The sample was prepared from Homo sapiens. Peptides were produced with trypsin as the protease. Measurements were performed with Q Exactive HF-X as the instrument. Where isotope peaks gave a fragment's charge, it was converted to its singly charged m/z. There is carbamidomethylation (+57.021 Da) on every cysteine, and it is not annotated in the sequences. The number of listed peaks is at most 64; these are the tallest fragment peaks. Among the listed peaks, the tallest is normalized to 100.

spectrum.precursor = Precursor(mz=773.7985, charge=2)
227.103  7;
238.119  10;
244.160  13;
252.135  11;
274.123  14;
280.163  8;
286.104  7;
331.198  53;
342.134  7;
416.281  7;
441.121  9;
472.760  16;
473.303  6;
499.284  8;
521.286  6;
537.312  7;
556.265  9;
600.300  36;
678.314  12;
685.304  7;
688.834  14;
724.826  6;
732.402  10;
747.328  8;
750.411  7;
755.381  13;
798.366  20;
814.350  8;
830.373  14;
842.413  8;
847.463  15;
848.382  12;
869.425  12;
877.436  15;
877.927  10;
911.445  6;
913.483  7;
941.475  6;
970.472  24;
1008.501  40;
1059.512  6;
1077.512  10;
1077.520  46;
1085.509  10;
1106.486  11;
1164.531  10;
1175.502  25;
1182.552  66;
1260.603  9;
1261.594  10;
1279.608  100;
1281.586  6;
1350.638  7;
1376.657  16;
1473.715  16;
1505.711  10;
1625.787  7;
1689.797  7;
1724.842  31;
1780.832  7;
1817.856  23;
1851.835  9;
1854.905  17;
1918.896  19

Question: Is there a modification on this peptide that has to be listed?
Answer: Yes, namely phosphorylation on S3 and phosphorylation on S6.

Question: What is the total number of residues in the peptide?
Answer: Residues: 13.

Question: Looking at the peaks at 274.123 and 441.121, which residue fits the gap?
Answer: The spacing comes out at 166.998. That corresponds to serine (S) with phosphorylation, residue mass 166.998.

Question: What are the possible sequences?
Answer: LCS[Phospho]PLS[Phospho]EPGDPSK [99%]

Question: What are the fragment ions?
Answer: 331.198 (y3), 600.300 (y6), 1106.486 (y10), 274.123 (b2), 441.121 (b3), 798.366 (y8-H3PO4), 911.445 (y9-H3PO4), 1008.501 (y10-H3PO4), 1175.502 (y11-H3PO4)

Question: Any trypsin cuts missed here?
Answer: No missed cleavages.

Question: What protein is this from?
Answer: Zinc finger protein 318 (ZNF318, Q5VUA4), residues 2187 to 2199.

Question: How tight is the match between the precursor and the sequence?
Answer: That is an error of +0.1 ppm, since the calculated m/z is 773.7984.

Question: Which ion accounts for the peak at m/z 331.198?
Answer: m/z 331.198 is labelled y3, which refers to the last 3 residues (PSK), charge 1+.